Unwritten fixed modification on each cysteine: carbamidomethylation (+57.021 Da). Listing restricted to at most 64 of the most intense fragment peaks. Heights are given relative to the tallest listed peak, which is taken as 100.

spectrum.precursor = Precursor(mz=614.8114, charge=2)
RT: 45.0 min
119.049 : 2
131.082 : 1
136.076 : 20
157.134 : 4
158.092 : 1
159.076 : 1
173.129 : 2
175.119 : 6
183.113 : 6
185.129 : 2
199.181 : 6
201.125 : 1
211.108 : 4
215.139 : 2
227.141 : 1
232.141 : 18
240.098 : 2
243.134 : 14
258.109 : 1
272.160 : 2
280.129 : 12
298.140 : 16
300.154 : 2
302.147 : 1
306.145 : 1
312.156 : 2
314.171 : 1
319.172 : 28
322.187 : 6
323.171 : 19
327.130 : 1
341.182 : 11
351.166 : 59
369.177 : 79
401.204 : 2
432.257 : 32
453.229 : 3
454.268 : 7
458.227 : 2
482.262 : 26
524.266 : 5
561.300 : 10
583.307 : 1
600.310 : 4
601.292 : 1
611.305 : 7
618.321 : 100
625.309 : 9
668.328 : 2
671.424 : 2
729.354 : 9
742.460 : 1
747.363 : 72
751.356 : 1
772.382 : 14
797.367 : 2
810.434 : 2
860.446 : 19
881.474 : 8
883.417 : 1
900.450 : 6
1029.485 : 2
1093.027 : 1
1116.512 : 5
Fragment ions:
* 175.119 = y1 +R
* 232.141 = y2 +G
* 319.172 = y3 +S
* 432.257 = y4 +L
* 561.300 = y5 +E
* 618.321 = y6 +G
* 747.363 = y7 +E
* 860.446 = y8 +L
* 211.108 = b2 +[Gln->pyro-Glu]-QV
* 298.140 = b3 +S
* 369.177 = b4 +A
* 482.262 = b5 +L
* 611.305 = b6 +E
* 668.328 = b7 +G
* 797.367 = b8 +E
* 158.092 = y1-NH3
* 302.147 = y3-NH3
* 600.310 = y6-H2O
* 601.292 = y6-NH3
* 729.354 = y7-H2O
* 280.129 = b3-H2O
* 351.166 = b4-H2O
* 183.113 = a2
* 341.182 = a4
* 454.268 = a5
* 583.307 = a6
* 131.082 = internal SA-CO
* 157.134 = internal AL-CO
* 159.076 = internal SA
* 173.129 = internal LS-CO
* 185.129 = internal AL
* 201.125 = internal LS
* 215.139 = internal LE-CO
* 243.134 = internal LE
* 272.160 = internal SAL
* 300.154 = internal LEG
* 314.171 = internal ALE
* 401.204 = internal SALE
Possible peptides:
* [Gln->pyro-Glu]-QVSALEGELSGR (99%)
Modifications: cyclisation to pyroglutamate on the N-terminus | Source protein: KN motif and ankyrin repeat domain-containing protein 4 (KANK4, Q5T7N3) | Neutral mass: 1227.608 Da | Order taken from the database: Q1-V2

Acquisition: Sample from Homo sapiens. Ions fragmented via HCD.